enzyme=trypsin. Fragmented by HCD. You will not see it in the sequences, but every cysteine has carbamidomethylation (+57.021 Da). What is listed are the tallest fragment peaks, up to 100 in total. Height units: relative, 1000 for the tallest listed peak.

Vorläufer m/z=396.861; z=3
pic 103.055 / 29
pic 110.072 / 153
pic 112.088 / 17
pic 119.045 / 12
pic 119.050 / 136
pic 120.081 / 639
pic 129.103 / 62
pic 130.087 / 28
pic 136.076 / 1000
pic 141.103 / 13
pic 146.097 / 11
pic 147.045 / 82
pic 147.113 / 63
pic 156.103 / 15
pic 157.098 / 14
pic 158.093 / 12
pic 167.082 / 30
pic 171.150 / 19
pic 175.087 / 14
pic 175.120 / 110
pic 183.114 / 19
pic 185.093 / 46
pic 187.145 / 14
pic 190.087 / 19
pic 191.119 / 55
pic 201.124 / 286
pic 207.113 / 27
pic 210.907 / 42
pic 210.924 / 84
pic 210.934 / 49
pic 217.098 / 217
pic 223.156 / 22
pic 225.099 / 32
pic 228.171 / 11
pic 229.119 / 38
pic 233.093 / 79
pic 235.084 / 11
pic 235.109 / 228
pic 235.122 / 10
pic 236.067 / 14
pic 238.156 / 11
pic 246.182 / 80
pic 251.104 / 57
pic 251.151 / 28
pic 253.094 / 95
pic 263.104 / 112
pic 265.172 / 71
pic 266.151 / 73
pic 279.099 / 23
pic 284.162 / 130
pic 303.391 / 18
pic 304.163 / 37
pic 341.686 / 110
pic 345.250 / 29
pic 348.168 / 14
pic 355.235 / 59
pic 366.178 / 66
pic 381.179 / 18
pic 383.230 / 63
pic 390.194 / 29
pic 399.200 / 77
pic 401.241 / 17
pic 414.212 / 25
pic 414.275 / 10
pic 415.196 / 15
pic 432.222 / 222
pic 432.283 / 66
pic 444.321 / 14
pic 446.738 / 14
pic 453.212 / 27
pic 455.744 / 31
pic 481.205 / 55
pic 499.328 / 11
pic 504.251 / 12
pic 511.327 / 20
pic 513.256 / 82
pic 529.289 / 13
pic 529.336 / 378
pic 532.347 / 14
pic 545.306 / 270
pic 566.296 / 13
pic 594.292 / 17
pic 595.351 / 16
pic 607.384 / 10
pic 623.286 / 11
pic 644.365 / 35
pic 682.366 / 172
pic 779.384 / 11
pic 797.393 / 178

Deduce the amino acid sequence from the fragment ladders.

The precursor's neutral mass is 1187.561 Da, given m/z 396.861 and charge 3+.

y series, C-terminal residue first, counted from water plus a proton (19.018):
y1 175.120: +156.102 = R
y2 304.163: +129.043 = E
y3 432.222: +128.059 = Q
y4 545.306: +113.084 = L/I
y5 682.366: +137.060 = H
y6 797.393: +115.027 = D
From the last y ion to the whole peptide (MH+): 391.18 = a gap of unknown composition

Sequence with mass gaps: [gap 391.18]DHLQER. I and L are not distinguished.

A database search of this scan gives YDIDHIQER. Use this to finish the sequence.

391.18 = YDI (calculated 391.174)
Peptide mass: 1187.557 Da (calculated).

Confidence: firm, 99%
What each peak is:
136.08 → immonium Y
545.31 → y4
432.22 → y3
797.39 → y6
682.37 → y5
110.07 → immonium H
175.12 → y1
341.69 → y5 2+
513.26 → y8 2+
399.20 → y6 2+
366.18 → internal-IDH
251.10 → a2
481.21 → internal-DIDH
304.16 → y2
455.74 → y7 2+
390.19 → y6-H2O 2+
414.21 → y3-H2O
279.10 → b2
112.09 → immonium R-NH3
415.20 → y3-NH3
446.74 → y7-H2O 2+
158.09 → y1-NH3
504.25 → y8-H2O 2+
779.38 → y6-H2O